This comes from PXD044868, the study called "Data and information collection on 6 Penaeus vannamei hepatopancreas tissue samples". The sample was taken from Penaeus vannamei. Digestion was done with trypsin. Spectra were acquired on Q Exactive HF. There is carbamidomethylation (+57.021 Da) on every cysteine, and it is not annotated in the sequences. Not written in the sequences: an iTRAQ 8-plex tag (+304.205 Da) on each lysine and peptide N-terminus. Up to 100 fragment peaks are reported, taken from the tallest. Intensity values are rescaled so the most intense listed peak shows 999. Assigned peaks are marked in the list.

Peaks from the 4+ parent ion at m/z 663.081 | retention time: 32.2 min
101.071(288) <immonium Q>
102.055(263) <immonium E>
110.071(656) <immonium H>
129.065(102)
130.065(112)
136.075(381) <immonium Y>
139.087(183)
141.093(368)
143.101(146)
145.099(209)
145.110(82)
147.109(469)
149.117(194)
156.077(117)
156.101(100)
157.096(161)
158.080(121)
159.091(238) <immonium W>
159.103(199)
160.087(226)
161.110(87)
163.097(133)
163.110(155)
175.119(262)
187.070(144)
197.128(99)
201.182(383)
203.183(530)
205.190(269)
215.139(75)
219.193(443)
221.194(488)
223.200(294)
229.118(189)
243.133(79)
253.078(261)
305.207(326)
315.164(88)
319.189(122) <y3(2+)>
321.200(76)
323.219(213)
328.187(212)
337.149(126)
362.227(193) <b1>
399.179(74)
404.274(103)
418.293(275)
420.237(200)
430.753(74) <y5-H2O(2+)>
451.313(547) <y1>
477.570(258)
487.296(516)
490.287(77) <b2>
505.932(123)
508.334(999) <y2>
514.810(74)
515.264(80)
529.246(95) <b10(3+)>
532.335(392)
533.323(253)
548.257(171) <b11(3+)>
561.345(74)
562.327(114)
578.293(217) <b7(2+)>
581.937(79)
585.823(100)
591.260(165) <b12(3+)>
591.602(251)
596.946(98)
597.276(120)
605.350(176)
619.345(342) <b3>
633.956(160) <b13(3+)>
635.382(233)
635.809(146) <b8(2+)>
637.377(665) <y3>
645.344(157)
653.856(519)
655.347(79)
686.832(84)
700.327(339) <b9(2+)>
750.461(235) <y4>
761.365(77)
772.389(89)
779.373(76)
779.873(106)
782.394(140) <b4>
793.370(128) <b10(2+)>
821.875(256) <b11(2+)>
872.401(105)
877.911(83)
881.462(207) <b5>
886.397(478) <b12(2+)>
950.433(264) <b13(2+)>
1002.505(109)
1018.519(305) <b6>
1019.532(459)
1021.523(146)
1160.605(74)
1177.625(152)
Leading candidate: GQEYVHHN(+0.98)EWGEQLEGK
Assignment confidence: 99%
Lower-ranked matches: none close
PTMs: deamidation on N8; Monoisotopic mass: 2648.3081 Da; Share of listed intensity explained: 37%; Backbone bonds with an ion: 16 of 16; Source protein: Acylamino-acid-releasing enzyme (C7M84_013419, A0A423SW39); Protein positions: 193-209; Organism: Penaeus vannamei; Neutral mass: 2648.295 Da